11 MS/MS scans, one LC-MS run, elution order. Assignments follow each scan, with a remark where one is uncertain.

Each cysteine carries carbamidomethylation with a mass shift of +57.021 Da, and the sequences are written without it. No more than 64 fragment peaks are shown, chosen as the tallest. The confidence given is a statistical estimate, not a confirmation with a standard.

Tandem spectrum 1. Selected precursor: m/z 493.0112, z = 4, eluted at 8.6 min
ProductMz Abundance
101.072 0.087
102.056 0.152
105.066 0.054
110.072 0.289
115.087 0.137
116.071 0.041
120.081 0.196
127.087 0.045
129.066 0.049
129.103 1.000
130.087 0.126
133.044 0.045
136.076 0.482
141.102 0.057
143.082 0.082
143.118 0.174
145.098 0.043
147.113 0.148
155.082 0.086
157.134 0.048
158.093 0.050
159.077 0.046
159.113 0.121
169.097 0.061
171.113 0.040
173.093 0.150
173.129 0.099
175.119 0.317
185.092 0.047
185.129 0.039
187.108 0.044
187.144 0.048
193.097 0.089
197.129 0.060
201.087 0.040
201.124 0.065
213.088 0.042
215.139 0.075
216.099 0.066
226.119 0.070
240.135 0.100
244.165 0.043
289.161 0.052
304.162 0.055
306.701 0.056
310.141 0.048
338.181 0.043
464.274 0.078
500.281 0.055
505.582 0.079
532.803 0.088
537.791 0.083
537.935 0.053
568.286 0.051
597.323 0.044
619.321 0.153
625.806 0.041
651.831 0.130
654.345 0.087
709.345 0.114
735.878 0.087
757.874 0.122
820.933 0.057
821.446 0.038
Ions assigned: 102.056 = E immonium, 110.072 = H immonium, 136.076 = Y immonium, 158.093 = y1-NH3, 173.093 = a2, 175.119 = y1, 185.092 = b4-NH3(2+), 201.087 = b2, 306.701 = y5(2+), 338.181 = int. HTV, 464.274 = y8(2+), 532.803 = y9(2+), 597.323 = y10(2+), 654.345 = y11(2+), 735.878 = y12(2+), 820.933 = y14(2+)
Call: AEKGLYNEHTVDRAPLR
Match probability: 0.99
Close rivals: none close
Theoretical neutral mass: 1968.0177 Da
Protein: RNA demethylase ALKBH5 (ALKBH5, Q6P6C2)
Position in protein: 114-130
Species: Homo sapiens

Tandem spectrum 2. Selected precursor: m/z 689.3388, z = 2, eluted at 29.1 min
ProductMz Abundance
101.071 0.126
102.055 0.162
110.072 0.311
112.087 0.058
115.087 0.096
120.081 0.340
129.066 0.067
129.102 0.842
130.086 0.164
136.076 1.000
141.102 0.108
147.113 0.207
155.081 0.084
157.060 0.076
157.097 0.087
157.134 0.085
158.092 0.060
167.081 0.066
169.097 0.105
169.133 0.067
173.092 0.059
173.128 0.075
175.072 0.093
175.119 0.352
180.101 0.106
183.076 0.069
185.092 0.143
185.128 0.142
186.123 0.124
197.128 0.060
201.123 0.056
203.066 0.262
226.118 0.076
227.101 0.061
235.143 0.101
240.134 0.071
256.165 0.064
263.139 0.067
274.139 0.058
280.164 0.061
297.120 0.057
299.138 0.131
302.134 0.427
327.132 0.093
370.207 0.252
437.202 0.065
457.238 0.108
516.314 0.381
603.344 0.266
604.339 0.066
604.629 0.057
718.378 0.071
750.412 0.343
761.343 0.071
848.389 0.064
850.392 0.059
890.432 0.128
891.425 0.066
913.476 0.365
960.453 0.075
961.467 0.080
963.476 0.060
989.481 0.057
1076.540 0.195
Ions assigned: 120.081 = F immonium, 129.102 = y1-H2O, 130.086 = y1-NH3, 136.076 = Y immonium, 147.113 = y1, 157.097 = int. SP-CO, 167.081 = int. SP-H2O, 175.072 = a2, 185.092 = int. SP, 186.123 = int. GK, 203.066 = b2, 235.143 = int. VY-CO, 263.139 = int. VY, 274.139 = a3, 299.138 = int. YY-CO, 302.134 = b3, 327.132 = int. YY, 370.207 = int. PSGK, 457.238 = y8(2+), 516.314 = y5, 603.344 = y6, 750.412 = y7, 913.476 = y8, 1076.540 = y9
Call: SDVYYFSPSGKK
Match probability: 0.99
Close rivals: none close
Theoretical neutral mass: 1376.6612 Da
Protein: Methyl-CpG-binding domain protein 2 (MBD2, Q9UBB5)
Position in protein: 175-186
Species: Homo sapiens

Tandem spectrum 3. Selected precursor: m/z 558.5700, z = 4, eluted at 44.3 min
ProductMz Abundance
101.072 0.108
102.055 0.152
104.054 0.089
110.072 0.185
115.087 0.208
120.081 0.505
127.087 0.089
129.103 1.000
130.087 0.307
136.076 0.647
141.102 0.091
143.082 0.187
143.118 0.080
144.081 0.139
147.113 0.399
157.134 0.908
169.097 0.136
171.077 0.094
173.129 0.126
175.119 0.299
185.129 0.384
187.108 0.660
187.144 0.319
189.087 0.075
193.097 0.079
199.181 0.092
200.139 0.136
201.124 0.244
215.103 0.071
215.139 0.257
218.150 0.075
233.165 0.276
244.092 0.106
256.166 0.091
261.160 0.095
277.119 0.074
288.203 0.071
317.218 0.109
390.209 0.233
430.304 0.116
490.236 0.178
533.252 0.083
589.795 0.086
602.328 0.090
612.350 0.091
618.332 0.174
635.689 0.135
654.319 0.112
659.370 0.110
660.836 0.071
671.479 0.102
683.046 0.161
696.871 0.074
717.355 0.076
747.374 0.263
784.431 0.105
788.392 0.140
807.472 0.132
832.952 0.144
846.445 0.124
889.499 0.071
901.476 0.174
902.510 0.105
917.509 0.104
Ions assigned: 102.055 = E immonium, 129.103 = y1-H2O, 130.087 = y1-NH3, 136.076 = Y immonium, 147.113 = y1, 157.134 = a2, 185.129 = b2, 256.166 = b3, 317.218 = y3, 430.304 = y4, 618.332 = b7, 635.689 = y17(3+), 659.370 = y18(3+), 671.479 = y6, 683.046 = y19(3+), 807.472 = y14(2+), 901.476 = b17(2+), 917.509 = y16(2+)
Call: ALAAAGYDVEKNNSRIKLGIK
Match probability: 0.45
Close rivals: ALAAAGYDVEKNNSRIKLGLK - 0.45
These differ only by I and L, which have the same mass.

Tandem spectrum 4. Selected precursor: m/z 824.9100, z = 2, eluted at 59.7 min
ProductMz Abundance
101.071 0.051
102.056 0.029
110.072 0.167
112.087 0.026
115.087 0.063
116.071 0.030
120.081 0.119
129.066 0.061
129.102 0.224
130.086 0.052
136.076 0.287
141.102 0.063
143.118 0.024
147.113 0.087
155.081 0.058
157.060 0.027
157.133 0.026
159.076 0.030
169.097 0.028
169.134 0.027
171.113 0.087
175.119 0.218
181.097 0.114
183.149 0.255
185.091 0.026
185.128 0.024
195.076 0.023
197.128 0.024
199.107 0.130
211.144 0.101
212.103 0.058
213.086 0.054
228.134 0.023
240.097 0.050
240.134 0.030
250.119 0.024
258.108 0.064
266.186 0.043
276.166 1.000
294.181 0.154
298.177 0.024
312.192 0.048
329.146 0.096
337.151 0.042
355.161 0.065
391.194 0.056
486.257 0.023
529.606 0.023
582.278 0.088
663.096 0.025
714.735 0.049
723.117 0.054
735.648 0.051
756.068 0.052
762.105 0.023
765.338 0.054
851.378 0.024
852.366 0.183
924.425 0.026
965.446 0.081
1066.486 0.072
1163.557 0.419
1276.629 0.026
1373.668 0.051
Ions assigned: 102.056 = E immonium, 112.087 = R-NH3 immonium, 157.060 = b2-H2O, 159.076 = int. SA, 171.113 = int. TP-CO, 175.119 = y1, 181.097 = int. TP-H2O, 183.149 = int. PL-CO, 199.107 = int. TP, 211.144 = int. PL, 258.108 = b3-H2O, 276.166 = y2, 294.181 = int. TPL-H2O, 312.192 = int. TPL, 355.161 = b4-H2O, 391.194 = y3, 486.257 = b5, 582.278 = y11(2+), 765.338 = y7, 852.366 = y8, 965.446 = y9, 1066.486 = y10, 1163.557 = y11, 1276.629 = y12, 1373.668 = b14
Call: SSTPLPTISSSAEN(deam)TR
Match probability: 0.90
Close rivals: none close
Theoretical neutral mass: 1647.7952 Da
Protein: Lamina-associated polypeptide 2, isoform alpha (TMPO, P42166)
Position in protein: 158-173
Species: Homo sapiens

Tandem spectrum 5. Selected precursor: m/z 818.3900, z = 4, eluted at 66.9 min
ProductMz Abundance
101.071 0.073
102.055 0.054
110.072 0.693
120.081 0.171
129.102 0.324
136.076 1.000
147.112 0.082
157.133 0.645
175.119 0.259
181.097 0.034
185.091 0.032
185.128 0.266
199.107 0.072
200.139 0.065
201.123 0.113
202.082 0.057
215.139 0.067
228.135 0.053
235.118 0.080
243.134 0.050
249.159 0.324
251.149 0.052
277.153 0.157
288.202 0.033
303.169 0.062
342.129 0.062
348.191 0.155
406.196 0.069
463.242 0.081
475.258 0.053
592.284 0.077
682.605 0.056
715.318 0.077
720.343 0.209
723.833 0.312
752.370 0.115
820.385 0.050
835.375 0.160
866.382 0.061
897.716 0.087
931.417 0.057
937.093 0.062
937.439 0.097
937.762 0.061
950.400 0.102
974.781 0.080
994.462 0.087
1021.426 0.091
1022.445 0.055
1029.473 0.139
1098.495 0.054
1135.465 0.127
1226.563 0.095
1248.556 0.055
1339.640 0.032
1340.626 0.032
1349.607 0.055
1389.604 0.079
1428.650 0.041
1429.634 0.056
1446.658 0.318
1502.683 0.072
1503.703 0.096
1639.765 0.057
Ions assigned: 101.071 = Q immonium, 102.055 = E immonium, 110.072 = H immonium, 136.076 = Y immonium, 157.133 = a2, 175.119 = y1, 181.097 = int. PT-H2O, 185.128 = b2, 199.107 = int. PT, 200.139 = int. LN-CO, 215.139 = int. TL, 228.135 = int. LN, 235.118 = int. HP, 243.134 = int. EL, 249.159 = int. LY-CO, 251.149 = int. LH, 277.153 = int. LY, 342.129 = int. PED, 348.191 = b3, 463.242 = y3, 592.284 = y4, 715.318 = y12-NH3(2+), 720.343 = y5, 723.833 = y12(2+), 835.375 = y6, 937.093 = y23(3+), 950.400 = y7, 974.781 = y24(3+), 1021.426 = y8, 1135.465 = y9, 1248.556 = y10, 1339.640 = b23(2+), 1349.607 = y11, 1428.650 = y12-H2O, 1429.634 = y12-NH3, 1446.658 = y12
Call: ALYLQQRPEDETELHPTLNADDQECKR with an M+1 precursor
Match probability: 0.35
Close rivals: ALYLQQ(deam)RPEDETELHPTLNADDQECKR - 0.30; ALYLQ(deam)QRPEDETELHPTLNADDQECKR - 0.25
Protein: Serine-protein kinase ATM (ATM, Q13315)
Position in protein: 2967-2993
Species: Homo sapiens

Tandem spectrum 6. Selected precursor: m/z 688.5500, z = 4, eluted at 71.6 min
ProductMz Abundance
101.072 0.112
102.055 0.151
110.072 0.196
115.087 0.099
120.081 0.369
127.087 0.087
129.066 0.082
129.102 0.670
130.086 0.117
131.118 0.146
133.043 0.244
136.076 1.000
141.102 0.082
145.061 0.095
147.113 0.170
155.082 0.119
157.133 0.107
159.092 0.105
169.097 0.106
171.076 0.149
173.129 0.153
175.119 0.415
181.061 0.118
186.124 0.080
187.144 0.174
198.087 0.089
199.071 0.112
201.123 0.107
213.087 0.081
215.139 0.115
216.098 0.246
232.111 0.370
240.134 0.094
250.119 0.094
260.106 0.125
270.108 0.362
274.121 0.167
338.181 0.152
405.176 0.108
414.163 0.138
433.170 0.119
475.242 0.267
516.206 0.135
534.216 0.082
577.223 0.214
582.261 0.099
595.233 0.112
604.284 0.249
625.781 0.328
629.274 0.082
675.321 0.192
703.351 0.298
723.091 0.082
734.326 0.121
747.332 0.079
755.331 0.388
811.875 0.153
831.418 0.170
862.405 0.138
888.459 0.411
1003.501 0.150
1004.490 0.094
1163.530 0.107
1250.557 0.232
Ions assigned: 102.055 = a1, 110.072 = H immonium, 127.087 = int. PG-CO, 133.043 = C(cam) immonium, 136.076 = Y immonium, 155.082 = int. PG, 175.119 = y1, 186.124 = int. GK, 187.144 = int. TL-CO, 198.087 = int. TN-H2O, 199.071 = b2-H2O, 215.139 = int. TL, 216.098 = int. TN, 232.111 = int. CV-CO, 260.106 = int. CV, 270.108 = int. PGD, 274.121 = int. LC, 338.181 = y2, 414.163 = b4-H2O, 433.170 = int. YPGD, 475.242 = y3, 534.216 = int. PGDYT, 577.223 = b5-H2O, 582.261 = y9(2+), 595.233 = b5, 604.284 = y4, 625.781 = y10(2+), 675.321 = y11(2+), 703.351 = y5, 755.331 = y12(2+), 811.875 = y13(2+), 862.405 = y14(2+), 888.459 = y7, 1003.501 = y8, 1163.530 = y9, 1250.557 = y10
Call: ESTNYPGDYTLCVSCDGKVEHYR with an M+1 precursor
Match probability: 0.90
Close rivals: none close
Theoretical neutral mass: 2749.1748 Da
Protein: Tyrosine-protein kinase CSK (CSK, P41240)
Position in protein: 108-130
Species: Homo sapiens

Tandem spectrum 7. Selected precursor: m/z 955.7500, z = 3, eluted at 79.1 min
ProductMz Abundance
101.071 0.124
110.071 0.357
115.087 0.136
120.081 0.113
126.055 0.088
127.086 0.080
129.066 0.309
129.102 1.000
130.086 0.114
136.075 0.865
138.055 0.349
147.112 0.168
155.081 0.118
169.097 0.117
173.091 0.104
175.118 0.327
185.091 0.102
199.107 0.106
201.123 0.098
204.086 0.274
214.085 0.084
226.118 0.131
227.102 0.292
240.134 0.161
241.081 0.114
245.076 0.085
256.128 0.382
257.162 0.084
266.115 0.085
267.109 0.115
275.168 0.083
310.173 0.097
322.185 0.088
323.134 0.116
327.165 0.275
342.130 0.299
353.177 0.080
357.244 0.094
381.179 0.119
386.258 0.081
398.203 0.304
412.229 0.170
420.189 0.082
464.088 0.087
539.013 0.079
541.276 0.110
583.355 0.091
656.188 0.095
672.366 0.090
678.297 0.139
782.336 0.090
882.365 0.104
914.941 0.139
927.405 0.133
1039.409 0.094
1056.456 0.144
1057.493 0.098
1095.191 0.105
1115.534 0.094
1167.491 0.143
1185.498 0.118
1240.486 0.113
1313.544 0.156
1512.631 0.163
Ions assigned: 101.071 = Q immonium, 110.071 = H immonium, 129.102 = y1-H2O, 130.086 = y1-NH3, 147.112 = y1, 256.128 = a3, 257.162 = y2-H2O, 266.115 = b3-H2O, 275.168 = y2, 323.134 = b4-H2O, 342.130 = int. PED, 412.229 = y3, 420.189 = b5-H2O, 541.276 = y4, 882.365 = b9, 927.405 = y7, 1039.409 = y8-NH3, 1056.456 = y8, 1167.491 = y9-H2O, 1185.498 = y9, 1240.486 = b12, 1313.544 = y11, 1512.631 = y14
Call: EGPGPEDTVQDN(deam)LGAAGAEEEQEEHQK
Match probability: 0.50
Close rivals: EGPGPEDTVQ(deam)DNLGAAGAEEEQEEHQK - 0.30; EGPGPEDTVQDNLGAAGAEEEQEEHQK with an M+1 precursor - 0.10
Protein: Lymphocyte-specific protein 1 (LSP1, P33241)
Position in protein: 143-169
Species: Homo sapiens

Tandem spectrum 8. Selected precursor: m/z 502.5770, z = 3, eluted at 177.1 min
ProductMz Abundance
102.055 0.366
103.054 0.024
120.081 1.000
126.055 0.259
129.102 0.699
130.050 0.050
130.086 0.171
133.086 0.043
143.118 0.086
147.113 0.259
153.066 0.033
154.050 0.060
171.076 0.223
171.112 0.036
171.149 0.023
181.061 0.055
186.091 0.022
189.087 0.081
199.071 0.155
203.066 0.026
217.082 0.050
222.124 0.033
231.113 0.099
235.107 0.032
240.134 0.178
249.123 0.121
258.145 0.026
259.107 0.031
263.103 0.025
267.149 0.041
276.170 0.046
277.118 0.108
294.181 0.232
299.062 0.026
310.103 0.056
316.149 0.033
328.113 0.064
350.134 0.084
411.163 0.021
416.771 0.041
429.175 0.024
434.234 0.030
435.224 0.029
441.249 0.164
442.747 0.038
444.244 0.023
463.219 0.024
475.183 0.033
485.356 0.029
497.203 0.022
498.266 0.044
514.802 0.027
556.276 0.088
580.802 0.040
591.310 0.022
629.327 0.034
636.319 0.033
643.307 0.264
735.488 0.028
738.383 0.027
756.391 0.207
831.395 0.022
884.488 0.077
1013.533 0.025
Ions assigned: 102.055 = a1, 120.081 = F immonium, 129.102 = y1-H2O, 130.086 = y1-NH3, 147.113 = y1, 189.087 = a2, 199.071 = b2-H2O, 203.066 = int. SD, 217.082 = b2, 235.107 = int. DF-CO, 240.134 = int. EK-H2O, 249.123 = int. EF-CO, 258.145 = int. EK, 259.107 = int. EF-H2O, 263.103 = int. DF, 276.170 = y2-H2O, 277.118 = int. EF, 294.181 = y2, 316.149 = int. LSD, 328.113 = b3-H2O, 350.134 = int. SDF, 434.234 = y7-NH3(2+), 441.249 = y3, 442.747 = y7(2+), 444.244 = int. KLSD, 463.219 = int. LSDF, 475.183 = b4-H2O, 497.203 = int. SDFF, 498.266 = y8-H2O(2+), 556.276 = y4, 580.802 = y9(2+), 636.319 = y10-H2O(2+), 643.307 = y5, 738.383 = y6-H2O, 756.391 = y6, 884.488 = y7, 1013.533 = y8
Call: ESEFEKLSDFFK
Match probability: 0.99
Close rivals: none close
Theoretical neutral mass: 1504.7086 Da
Protein: FACT complex subunit SSRP1 (SSRP1, Q08945)
Position in protein: 79-90
Species: Homo sapiens

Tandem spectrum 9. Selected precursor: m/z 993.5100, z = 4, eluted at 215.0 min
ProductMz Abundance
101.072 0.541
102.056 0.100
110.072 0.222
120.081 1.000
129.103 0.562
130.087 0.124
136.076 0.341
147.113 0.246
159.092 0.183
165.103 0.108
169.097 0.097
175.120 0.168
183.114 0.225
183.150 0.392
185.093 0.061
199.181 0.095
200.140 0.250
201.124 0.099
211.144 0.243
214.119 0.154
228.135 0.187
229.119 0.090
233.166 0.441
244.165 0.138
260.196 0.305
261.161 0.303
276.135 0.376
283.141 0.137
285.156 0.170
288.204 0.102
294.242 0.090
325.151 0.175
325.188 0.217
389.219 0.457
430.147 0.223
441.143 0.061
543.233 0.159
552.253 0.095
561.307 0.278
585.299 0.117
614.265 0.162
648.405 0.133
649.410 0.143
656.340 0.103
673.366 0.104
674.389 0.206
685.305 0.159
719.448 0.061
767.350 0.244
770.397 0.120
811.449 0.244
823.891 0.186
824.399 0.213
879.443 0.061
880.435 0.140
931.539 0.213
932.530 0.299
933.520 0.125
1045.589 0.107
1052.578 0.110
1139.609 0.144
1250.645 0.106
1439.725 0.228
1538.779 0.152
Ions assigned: 101.072 = Q immonium, 102.056 = E immonium, 110.072 = H immonium, 120.081 = F immonium, 129.103 = y1-H2O, 130.087 = y1-NH3, 147.113 = y1, 159.092 = W immonium, 233.166 = a2, 260.196 = y2, 261.161 = b2, 283.141 = int. NAP, 285.156 = int. VNA, 325.188 = int. PIN, 389.219 = b3, 552.253 = int. HIWD, 561.307 = y4, 585.299 = b5-NH3, 656.340 = b6-NH3, 673.366 = b6, 674.389 = y5, 811.449 = y6, 1052.578 = y9, 1139.609 = y10, 1250.645 = y11-NH3, 1439.725 = y13, 1538.779 = y14
Call: IFQVNAPINCVCLHPNQAELIVGDQSGAIHIWDLK with an M+1 precursor
Match probability: 0.85
Close rivals: none close
Theoretical neutral mass: 3969.0029 Da
Protein: Target of rapamycin complex subunit LST8 (MLST8, Q9BVC4)
Position in protein: 124-158
Species: Homo sapiens

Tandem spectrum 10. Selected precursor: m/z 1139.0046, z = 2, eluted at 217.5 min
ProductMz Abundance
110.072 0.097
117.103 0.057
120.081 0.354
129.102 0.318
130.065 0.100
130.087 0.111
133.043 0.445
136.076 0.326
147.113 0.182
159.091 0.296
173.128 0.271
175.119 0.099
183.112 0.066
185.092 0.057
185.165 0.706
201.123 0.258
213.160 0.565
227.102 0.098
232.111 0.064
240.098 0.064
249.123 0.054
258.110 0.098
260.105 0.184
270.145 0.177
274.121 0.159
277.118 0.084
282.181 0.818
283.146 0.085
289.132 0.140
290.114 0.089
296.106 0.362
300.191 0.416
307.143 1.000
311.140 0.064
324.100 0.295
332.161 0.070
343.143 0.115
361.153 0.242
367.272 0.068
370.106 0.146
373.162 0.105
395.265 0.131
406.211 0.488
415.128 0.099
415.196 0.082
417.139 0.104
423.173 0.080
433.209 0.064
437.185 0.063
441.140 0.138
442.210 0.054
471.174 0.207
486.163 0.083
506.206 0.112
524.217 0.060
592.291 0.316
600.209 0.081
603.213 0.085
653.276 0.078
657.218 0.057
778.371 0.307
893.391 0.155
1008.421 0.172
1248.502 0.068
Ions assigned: 120.081 = F immonium, 129.102 = y1-H2O, 130.087 = y1-NH3, 133.043 = C(cam) immonium, 136.076 = Y immonium, 147.113 = y1, 159.091 = W immonium, 173.128 = int. IS-CO, 183.112 = int. IS-H2O, 185.165 = a2, 201.123 = int. IS, 213.160 = b2, 232.111 = int. VC-CO, 240.098 = int. EQ-H2O, 249.123 = int. FE-CO, 258.110 = int. EQ, 260.105 = int. VC, 274.121 = int. IC, 277.118 = int. FE, 282.181 = b3-H2O, 289.132 = y2-H2O, 290.114 = y2-NH3, 296.106 = int. CY-CO, 300.191 = b3, 307.143 = y2, 311.140 = int. YF, 324.100 = int. CY, 343.143 = int. SIC-H2O, 361.153 = int. SIC, 373.162 = int. WW, 395.265 = b4-H2O, 406.211 = y3, 417.139 = int. N(deam)DW, 437.185 = int. ICY, 524.217 = int. SICY, 592.291 = y4, 600.209 = int. CYFE, 778.371 = y5, 893.391 = y6, 1008.421 = y7, 1248.502 = y9-NH3
Call: VISICYFEQEN(deam)DWWVCK
Match probability: 0.99
Close rivals: none close
Theoretical neutral mass: 2275.9918 Da
Protein: Actin-related protein 2/3 complex subunit 1B (ARPC1B, O15143)
Position in protein: 119-135
Species: Homo sapiens

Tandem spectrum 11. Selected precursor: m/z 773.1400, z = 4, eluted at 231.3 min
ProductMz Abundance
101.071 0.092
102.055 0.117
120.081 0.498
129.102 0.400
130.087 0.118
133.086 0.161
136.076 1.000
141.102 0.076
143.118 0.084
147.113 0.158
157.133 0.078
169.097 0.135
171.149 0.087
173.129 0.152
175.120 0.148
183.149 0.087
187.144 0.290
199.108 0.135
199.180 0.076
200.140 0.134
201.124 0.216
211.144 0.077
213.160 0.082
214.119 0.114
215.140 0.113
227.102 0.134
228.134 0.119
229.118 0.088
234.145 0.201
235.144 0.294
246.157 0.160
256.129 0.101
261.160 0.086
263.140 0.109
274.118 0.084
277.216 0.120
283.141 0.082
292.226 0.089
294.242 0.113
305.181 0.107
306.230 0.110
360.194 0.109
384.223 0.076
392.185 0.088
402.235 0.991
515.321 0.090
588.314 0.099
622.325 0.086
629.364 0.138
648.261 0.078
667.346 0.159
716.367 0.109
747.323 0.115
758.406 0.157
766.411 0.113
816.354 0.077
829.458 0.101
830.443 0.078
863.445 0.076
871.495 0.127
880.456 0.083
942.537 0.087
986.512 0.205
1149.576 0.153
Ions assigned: 102.055 = E immonium, 120.081 = F immonium, 129.102 = y1-H2O, 130.087 = y1-NH3, 136.076 = Y immonium, 141.102 = int. PA-CO, 147.113 = y1, 169.097 = int. PA, 173.129 = int. SL-CO, 183.149 = int. LP-CO, 199.108 = int. PE-CO, 200.140 = int. NL-CO, 201.124 = int. SL, 211.144 = int. LP, 213.160 = int. LV, 214.119 = int. VN, 227.102 = int. PE, 228.134 = int. NL, 229.118 = int. DL, 234.145 = y2, 235.144 = a2, 256.129 = int. PAS, 261.160 = int. FL, 263.140 = b2, 305.181 = y3, 384.223 = y4-H2O, 392.185 = int. LYD, 402.235 = y4, 515.321 = y5, 629.364 = y6, 667.346 = b6, 758.406 = y7, 766.411 = b7, 863.445 = b8-NH3, 871.495 = y8, 880.456 = b8, 986.512 = y9, 1149.576 = y10
Call: VYGSFLVNPESGYN(deam)VSLLYDLENLPASK
Match probability: 0.85
Close rivals: VYGSFLVNPESGYNVSLLYDLENLPASK with an M+1 precursor - 0.05; VYGSFLVN(deam)PESGYNVSLLYDLENLPASK - 0.05
Theoretical neutral mass: 3088.5281 Da
Protein: Actin-related protein 2/3 complex subunit 2 (ARPC2, O15144)
Position in protein: 79-106
Species: Homo sapiens

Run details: The biological material was derived from Homo sapiens. The protease here was trypsin. Peptides were fragmented with HCD.